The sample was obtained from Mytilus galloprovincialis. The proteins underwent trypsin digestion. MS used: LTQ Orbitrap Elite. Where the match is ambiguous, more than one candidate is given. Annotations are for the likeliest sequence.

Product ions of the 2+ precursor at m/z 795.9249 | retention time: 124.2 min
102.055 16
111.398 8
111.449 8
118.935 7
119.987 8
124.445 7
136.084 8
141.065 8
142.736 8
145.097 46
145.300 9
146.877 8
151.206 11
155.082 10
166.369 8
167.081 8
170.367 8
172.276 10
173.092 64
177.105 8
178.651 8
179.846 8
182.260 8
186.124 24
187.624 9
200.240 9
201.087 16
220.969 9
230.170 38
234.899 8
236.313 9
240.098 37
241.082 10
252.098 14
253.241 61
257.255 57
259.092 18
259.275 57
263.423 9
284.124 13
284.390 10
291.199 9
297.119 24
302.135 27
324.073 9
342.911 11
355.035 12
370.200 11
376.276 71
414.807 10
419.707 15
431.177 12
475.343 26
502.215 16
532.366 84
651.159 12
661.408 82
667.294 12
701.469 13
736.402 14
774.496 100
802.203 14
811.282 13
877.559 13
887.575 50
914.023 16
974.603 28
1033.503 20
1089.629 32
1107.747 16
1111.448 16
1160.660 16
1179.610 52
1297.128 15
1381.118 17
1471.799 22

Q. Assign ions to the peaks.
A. [(102.055, "immonium E"), (145.097, "a2"), (155.082, "b2-H2O"), (173.092, "b2"), (201.087, "internal-AE"), (230.170, "intact tag"), (241.082, "internal-EE-H2O"), (259.092, "internal-EE"), (284.124, "b3-H2O"), (302.135, "b3"), (376.276, "y1"), (431.177, "b4"), (475.343, "y2"), (502.215, "b5"), (532.366, "y3"), (661.408, "y4"), (736.402, "y12-H2O 2+"), (774.496, "y5"), (887.575, "y6"), (974.603, "y7"), (1089.629, "y8")]

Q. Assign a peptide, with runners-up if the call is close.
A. TAEEADSLLEGVK[TMT6plex] (high, 99%)